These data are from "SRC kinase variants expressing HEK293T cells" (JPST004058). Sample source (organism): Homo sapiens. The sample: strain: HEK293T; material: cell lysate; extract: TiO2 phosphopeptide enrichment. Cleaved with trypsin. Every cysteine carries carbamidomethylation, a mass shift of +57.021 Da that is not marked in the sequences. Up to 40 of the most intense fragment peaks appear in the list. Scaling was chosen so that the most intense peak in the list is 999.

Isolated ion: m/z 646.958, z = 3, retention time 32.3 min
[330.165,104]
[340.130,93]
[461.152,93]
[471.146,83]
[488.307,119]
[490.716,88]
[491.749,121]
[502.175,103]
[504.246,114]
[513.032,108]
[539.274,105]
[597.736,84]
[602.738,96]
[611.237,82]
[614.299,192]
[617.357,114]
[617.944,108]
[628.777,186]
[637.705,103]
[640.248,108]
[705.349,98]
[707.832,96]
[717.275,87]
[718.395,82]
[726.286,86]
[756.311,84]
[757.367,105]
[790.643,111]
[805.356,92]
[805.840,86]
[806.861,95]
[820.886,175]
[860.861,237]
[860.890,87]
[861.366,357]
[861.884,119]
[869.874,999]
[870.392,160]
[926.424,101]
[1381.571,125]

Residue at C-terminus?
Lysine, K.

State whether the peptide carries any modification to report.
Yes, report phosphorylation on S6 and phosphorylation on Y9.

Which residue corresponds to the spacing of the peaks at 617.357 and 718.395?
The step is 101.038; threonine (T) has residue mass 101.048 and matches it.

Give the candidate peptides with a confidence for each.
SLEVRS(+79.97)PEY(+79.97)TEVELK
Probability: 0.98
Close rivals: none found

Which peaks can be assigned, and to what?
330.165: b3+, 488.307: y4+, 611.237: b9++, 614.299: prec-H3PO4+++, 617.357: y5+, 617.944: y14+++, 628.777: y10-H3PO4++, 717.275: b11-H2O++, 718.395: y6+, 726.286: b11++, 805.356: y12++, 820.886: y13-H3PO4++, 860.861: y13-H2O++, 861.366: y13-NH3++, 869.874: y13++, 926.424: y14++